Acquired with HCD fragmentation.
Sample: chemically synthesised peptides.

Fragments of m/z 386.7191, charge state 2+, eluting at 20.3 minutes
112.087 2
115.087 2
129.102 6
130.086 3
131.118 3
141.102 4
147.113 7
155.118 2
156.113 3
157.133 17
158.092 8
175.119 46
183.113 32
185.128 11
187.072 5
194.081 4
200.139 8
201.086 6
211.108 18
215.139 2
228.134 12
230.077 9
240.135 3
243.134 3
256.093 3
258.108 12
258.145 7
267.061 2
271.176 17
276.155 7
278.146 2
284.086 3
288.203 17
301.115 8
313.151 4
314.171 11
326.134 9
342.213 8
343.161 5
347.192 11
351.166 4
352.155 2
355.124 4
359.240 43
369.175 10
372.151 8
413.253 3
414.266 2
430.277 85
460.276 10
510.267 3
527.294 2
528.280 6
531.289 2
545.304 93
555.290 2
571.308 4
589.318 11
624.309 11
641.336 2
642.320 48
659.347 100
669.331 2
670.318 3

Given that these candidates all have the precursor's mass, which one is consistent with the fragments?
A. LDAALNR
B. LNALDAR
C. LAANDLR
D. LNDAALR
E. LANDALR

Result: D, LNDAALR.

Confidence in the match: 99%
Marked peaks:
- 659.35: y6
- 545.30: y5
- 430.28: y4
- 642.32: y6-NH3
- 175.12: y1
- 359.24: y3
- 211.11: b2-NH3
- 271.18: y2-NH3
- 288.20: y2
- 157.13: int(AL-CO)
- 258.11: int(DAA)
- 228.13: b2
- 185.13: int(AL)
- 326.13: b3-NH3
- 230.08: int(ND)
- 301.12: int(NDA)
- 342.21: y3-NH3
- 158.09: y1-NH3
- 372.15: int(NDAA)
- 200.14: a2
- 528.28: y5-NH3
- 343.16: b3
- 187.07: int(DA)
- 413.25: y4-NH3
- 641.34: y6-H2O
- 527.29: y5-H2O
- 112.09: R-NH3 immonium